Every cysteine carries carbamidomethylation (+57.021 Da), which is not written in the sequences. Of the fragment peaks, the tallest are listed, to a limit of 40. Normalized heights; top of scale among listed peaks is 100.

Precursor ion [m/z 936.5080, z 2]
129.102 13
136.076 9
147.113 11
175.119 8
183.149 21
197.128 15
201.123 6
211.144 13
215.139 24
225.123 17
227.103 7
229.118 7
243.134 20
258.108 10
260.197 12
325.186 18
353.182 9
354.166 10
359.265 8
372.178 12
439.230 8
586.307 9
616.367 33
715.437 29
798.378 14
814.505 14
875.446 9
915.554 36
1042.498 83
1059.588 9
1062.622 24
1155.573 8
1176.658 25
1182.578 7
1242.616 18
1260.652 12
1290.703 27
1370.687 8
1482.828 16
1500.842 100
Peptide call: ELEPLNNFTVVGAEVLK
ID confidence: 99%
Chemical formula: C85H138N20O27; Calculated mass: 1871.0040 Da; Error: -1.4 ppm; Bond coverage: 12 of 16; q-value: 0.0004; Precursor neutral mass: 1871.001 Da; Order not fixed by the main ion series: E1-L2, P4-L5, G12-E14
What each peak is:
129.102 13 y1-H2O
136.076 9 n/a
147.113 11 y1
175.119 8 n/a
183.149 21 PL-CO internal
197.128 15 n/a
201.123 6 TV internal
211.144 13 PL internal
215.139 24 a2
225.123 17 b2-H2O
227.103 7 EP internal
229.118 7 EV internal
243.134 20 b2
258.108 10 GAE internal
260.197 12 y2
325.186 18 PLN internal
353.182 9 n/a
354.166 10 b3-H2O
359.265 8 y3
372.178 12 b3
439.230 8 PLNN internal
586.307 9 n/a
616.367 33 y6
715.437 29 y7
798.378 14 n/a
814.505 14 y8
875.446 9 n/a
915.554 36 y9
1042.498 83 n/a
1059.588 9 n/a
1062.622 24 y10
1155.573 8 n/a
1176.658 25 y11
1182.578 7 n/a
1242.616 18 n/a
1260.652 12 n/a
1290.703 27 y12
1370.687 8 n/a
1482.828 16 y14-H2O
1500.842 100 y14

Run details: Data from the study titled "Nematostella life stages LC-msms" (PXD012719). This one is from Nematostella vectensis. The digestion used trypsin. Measurements were performed with Q Exactive as the instrument. Peaks come from MaxQuant's processed lists, in which most multiply charged fragments are given as 1+.